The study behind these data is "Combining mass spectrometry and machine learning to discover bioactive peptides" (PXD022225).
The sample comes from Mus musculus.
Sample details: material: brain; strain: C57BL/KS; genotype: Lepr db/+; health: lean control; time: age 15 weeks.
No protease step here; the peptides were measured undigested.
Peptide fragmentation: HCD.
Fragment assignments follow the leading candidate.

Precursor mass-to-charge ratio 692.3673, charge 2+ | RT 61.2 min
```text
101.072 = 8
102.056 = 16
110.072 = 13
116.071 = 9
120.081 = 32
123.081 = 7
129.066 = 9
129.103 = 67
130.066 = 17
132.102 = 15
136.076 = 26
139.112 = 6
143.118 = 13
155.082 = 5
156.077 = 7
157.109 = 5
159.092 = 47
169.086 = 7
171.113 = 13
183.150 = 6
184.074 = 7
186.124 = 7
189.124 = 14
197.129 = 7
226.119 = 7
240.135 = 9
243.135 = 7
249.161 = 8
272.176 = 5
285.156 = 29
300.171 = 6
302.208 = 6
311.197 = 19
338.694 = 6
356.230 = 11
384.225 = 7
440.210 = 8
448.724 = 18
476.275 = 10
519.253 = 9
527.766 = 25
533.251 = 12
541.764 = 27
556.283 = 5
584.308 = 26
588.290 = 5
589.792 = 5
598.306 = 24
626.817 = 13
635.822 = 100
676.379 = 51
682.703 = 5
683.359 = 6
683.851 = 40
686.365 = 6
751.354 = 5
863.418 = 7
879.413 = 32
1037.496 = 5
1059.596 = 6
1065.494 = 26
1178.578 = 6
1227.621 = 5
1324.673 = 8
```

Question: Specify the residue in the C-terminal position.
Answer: That is leucine or isoleucine (L/I).

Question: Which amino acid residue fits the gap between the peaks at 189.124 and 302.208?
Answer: Gap of 113.084 observed, consistent with residue mass 113.084 for leucine or isoleucine (L/I).

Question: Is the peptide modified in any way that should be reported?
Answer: No, nothing to report.

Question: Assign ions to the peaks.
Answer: 132.102 -> y1, 189.124 -> y2, 302.208 -> y3, 1227.621 -> y9, 476.275 -> b3, 448.724 -> b6^2, 541.764 -> b7^2, 598.306 -> b8^2, 626.817 -> b9^2, 171.113 -> y2-18, 588.290 -> b4-17, 751.354 -> b5-17, 879.413 -> b6-17, 440.210 -> b6-17^2, 1065.494 -> b7-17, 533.251 -> b7-17^2, 1178.578 -> b8-17, 589.792 -> b8-17^2, 683.359 -> precursor-18^2, 683.851 -> precursor-17^2, 101.072 -> Imm-Q, 102.056 -> Imm-E, 136.076 -> Imm-Y, 159.092 -> Imm-W

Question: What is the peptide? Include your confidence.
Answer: RYREYQWIGL (confident, 99%)

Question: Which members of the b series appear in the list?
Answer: b3, b6, b7, b8 and b9.